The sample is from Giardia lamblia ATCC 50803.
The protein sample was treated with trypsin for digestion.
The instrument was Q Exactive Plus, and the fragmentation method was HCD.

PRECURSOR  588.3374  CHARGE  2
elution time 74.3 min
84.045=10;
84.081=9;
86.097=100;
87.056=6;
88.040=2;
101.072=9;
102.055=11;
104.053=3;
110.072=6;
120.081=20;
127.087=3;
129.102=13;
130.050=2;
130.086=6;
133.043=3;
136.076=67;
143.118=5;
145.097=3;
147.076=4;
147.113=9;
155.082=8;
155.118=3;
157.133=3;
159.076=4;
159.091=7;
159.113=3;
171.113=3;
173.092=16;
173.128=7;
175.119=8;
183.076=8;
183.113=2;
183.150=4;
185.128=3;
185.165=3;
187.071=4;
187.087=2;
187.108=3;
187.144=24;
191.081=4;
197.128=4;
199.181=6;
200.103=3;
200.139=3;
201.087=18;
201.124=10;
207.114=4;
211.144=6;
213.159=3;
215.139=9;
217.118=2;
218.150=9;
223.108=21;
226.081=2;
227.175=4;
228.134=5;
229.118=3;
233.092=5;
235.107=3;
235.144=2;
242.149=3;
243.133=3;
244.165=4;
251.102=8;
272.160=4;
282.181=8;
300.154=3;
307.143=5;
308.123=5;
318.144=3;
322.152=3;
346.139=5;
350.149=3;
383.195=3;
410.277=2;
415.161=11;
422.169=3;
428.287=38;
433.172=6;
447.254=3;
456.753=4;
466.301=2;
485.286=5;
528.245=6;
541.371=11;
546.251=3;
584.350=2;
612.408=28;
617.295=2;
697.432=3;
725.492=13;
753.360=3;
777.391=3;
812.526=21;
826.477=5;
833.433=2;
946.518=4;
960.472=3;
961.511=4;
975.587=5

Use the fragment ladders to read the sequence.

With a charge of 2+, the precursor at m/z 588.3374 amounts to 1174.660 Da as a neutral molecule.

With water plus a proton (19.018) as the starting point, the y ladder from the C-terminus reads:
y1 147.113: +128.095 = K
y2 218.150: +71.037 = A
y4 428.287: +210.137 = maybe L/I + P; order not shown
y5 541.371: +113.084 = L/I
y6 612.408: +71.037 = A
y7 725.492: +113.084 = L/I
y8 812.526: +87.034 = S
y9 975.587: +163.061 = Y
Between the last y ion and the whole peptide (MH+): 200.08 = maybe A + E; order not shown

Reading, N- to C-terminus: {200.08}YSLAL{210.137}AK (unresolved stretches are given as masses). L = Leu or Ile.

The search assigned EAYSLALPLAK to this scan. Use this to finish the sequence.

- EA: calculated 200.080, observed 200.08
- PL: calculated 210.137, observed 210.137
Total: 1174.660 Da calculated, 1174.660 Da from the precursor.

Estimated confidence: almost certain
What each peak is: 84.05 [imm. E-H2O]; 84.08 [imm. K-NH3]; 86.10 [imm. L/I]; 102.06 [a1+]; 129.10 [y1-H2O+]; 130.09 [y1-NH3+]; 136.08 [imm. Y]; 147.11 [y1+]; 157.13 [internal LA-CO]; 173.09 [a2+]; 183.08 [b2-H2O+]; 183.15 [internal LP-CO]; 185.13 [internal LA]; 200.14 [y2-H2O+]; 201.09 [b2+]; 201.12 [y2-NH3+]; 207.11 [internal AY-CO]; 211.14 [internal LP]; 218.15 [y2+]; 223.11 [internal YS-CO]; 233.09 [internal YS-H2O]; 235.11 [internal AY]; 251.10 [internal YS]; 272.16 [internal SLA]; 282.18 [internal ALP]; 346.14 [b3-H2O+]; 410.28 [y4-H2O+]; 428.29 [y4+]; 433.17 [b4-H2O+]; 541.37 [y5+]; 546.25 [b5-H2O+]; 612.41 [y6+]; 617.30 [b6-H2O+]; 725.49 [y7+]; 812.53 [y8+]; 975.59 [y9+]